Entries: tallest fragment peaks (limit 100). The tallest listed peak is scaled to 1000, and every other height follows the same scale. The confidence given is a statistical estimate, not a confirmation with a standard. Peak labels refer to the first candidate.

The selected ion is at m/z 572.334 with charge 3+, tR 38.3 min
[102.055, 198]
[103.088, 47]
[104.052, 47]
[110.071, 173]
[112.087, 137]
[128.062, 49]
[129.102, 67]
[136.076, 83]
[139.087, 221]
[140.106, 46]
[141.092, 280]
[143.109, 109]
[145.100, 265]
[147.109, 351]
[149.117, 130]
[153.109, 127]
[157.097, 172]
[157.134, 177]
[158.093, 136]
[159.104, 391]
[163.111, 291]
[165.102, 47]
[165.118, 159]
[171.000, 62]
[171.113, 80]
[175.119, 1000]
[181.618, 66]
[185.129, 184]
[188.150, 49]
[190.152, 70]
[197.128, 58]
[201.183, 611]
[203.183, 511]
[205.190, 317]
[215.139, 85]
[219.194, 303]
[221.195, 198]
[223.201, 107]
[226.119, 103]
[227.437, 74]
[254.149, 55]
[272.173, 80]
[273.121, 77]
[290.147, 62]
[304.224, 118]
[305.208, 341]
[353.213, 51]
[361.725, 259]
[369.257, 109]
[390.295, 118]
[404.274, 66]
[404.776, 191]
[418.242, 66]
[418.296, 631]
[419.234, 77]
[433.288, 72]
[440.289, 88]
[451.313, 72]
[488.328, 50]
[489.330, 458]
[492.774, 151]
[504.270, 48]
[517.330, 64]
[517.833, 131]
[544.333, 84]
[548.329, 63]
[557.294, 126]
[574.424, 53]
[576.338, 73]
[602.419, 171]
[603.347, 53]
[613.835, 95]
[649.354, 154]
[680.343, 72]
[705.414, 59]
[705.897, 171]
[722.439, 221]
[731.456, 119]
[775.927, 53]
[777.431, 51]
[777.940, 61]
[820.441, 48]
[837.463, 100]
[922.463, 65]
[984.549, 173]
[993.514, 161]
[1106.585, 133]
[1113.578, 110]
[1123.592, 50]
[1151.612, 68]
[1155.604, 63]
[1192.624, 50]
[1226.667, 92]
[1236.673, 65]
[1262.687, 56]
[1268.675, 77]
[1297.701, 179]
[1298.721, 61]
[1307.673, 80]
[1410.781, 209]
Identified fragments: 175.119 = y1 +R; 290.147 = y2 +D; 722.439 = y3 +K[+304.2054]; 361.725 = y3^2; 837.463 = y4 +D; 419.234 = y4^2; 984.549 = y5 +F; 492.774 = y5^2; 1113.578 = y6 +E; 557.294 = y6^2; 1226.667 = y7 +L; 613.835 = y7^2; 1297.701 = y8 +A; 649.354 = y8^2; 418.296 = b1 +[+304.2054]-I; 489.330 = b2 +A; 602.419 = b3 +L; 731.456 = b4 +E; 158.093 = y1-NH3; 273.121 = y2-NH3; 705.414 = y3-NH3; 353.213 = y3-NH3^2; 820.441 = y4-NH3; 390.295 = a1; 574.424 = a3; 102.055 = E immonium; 112.087 = R-NH3 immonium
Call: [+304.2054]-IALEFDK[+304.2054]DR (99%)
Modified residues: an iTRAQ 8-plex tag on the N-terminus and an iTRAQ 8-plex tag on K7; Calculated monoisotopic mass: 1713.9875 Da; Explained intensity: 35%; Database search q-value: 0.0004; Order not fixed by the main ion series: none

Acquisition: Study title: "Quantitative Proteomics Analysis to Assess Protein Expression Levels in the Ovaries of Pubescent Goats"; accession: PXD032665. The sample material stems from Capra hircus. Recorded for this sample: strain: Anhui white goat; material: ovary; itraq mix: prepubertal and pubertal ovaries. The enzyme used for digestion was trypsin. The instrument in this experiment was Q Exactive HF.